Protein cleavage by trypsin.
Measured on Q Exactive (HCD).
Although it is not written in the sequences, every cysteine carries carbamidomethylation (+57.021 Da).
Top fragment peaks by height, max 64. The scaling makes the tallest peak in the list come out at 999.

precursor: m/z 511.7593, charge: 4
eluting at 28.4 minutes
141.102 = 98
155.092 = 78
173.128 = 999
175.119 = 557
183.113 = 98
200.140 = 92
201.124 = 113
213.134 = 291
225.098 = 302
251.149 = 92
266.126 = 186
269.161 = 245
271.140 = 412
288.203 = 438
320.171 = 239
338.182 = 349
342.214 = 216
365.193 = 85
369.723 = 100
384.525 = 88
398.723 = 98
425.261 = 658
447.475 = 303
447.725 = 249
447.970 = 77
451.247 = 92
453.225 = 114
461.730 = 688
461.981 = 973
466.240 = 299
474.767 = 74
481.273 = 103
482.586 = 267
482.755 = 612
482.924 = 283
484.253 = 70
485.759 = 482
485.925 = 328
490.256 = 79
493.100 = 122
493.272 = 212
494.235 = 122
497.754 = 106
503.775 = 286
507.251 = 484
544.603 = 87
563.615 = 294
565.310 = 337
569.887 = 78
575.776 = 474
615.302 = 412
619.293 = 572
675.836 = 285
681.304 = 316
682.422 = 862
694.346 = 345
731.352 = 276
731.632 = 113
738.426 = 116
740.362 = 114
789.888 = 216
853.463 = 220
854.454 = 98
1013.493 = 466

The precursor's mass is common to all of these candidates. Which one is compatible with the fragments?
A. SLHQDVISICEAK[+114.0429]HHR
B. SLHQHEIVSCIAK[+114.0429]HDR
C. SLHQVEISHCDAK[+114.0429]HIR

Candidate C.

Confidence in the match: 99%
Interpreted peaks:
| m/z | ion |
|---|---|
| 173.128 | a2 |
| 461.981 | y14^4+ M+1 |
| 461.730 | y14^4+ |
| 425.261 | y3 |
| 619.293 | y9^2+ |
| 175.119 | y1 |
| 507.251 | y7^2+ |
| 575.776 | y8^2+ |
| 1013.493 | y7 |
| 288.203 | y2 |
| 615.302 | y14^3+ |
| 338.182 | b3 |
| 694.346 | b6 |
| 565.310 | b5 |
| 225.098 | internal SH |
| 466.240 | b4 |
| 213.134 | y3^2+ |
| 675.836 | y10^2+ |
| 731.352 | y11-18^2+ |
| 320.171 | b3-18 |
| 853.463 | y6 |
| 789.888 | y12^2+ |
| 266.126 | internal HQ |
| 494.235 | internal HQVE |
| 738.426 | y5 |
| 740.362 | y11^2+ |
| 201.124 | b2 |
| 369.723 | y5^2+ |
| 183.113 | b2-18 |
| 251.149 | internal LH |
| 365.193 | internal HQV |